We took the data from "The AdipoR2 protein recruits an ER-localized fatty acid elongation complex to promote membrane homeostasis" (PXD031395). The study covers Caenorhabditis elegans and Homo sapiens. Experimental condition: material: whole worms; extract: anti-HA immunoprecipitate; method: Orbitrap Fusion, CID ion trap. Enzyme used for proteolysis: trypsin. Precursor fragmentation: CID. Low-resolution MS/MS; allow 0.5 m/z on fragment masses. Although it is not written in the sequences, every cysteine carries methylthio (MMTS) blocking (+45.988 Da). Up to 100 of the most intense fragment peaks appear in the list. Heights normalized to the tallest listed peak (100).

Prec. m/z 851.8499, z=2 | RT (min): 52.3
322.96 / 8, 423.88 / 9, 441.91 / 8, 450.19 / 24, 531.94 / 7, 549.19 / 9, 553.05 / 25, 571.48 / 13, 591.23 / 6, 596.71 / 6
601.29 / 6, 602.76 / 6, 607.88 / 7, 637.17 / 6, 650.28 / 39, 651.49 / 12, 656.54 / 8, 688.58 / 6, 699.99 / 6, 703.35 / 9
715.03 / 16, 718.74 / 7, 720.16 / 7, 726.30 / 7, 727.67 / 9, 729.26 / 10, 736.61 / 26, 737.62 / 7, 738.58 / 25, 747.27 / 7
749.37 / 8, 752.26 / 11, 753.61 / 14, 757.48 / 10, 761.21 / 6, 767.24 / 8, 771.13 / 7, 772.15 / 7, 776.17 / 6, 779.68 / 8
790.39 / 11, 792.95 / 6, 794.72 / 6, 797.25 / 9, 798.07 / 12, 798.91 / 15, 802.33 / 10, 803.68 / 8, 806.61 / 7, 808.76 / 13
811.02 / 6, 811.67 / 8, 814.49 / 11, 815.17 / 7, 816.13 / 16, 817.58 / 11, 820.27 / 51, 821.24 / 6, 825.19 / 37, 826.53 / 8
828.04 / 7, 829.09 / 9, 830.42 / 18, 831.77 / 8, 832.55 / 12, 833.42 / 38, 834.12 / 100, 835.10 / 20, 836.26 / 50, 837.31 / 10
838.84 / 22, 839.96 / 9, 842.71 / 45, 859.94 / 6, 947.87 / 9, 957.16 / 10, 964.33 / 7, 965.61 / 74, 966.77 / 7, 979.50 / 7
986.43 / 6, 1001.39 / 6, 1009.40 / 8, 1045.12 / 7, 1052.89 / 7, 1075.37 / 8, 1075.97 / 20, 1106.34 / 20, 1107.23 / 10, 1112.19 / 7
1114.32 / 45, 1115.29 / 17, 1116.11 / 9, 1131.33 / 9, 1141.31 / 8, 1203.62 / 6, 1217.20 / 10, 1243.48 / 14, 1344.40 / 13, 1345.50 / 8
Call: ETQTECEWTVDTSK
Conf.: firm, 99%
Other possibilities: none in contention
Modified residues: only the fixed ones
Elemental formula: C69H107N17O29S2
Mass error: -0.6 ppm
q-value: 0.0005
Protein match: Desmoplakin (DSP, P15924)
Protein positions: 1952-1965
Neutral mass: 1701.685 Da
Peak assignments: 450.19 [y4] | 549.19 [y5 +V] | 650.28 [y6 +T] | 836.26 [y7 +W] | 965.61 [y8 +E] | 1114.32 [y9 +C] | 1243.48 [y10 +E] | 1344.40 [y11 +T] | 720.16 [b6-H2O] | 842.71 [prec-H2O^2] | 837.31 [y7 isotope] | 966.77 [y8 isotope] | 1115.29 [y9 isotope] | 1345.50 [y11 isotope]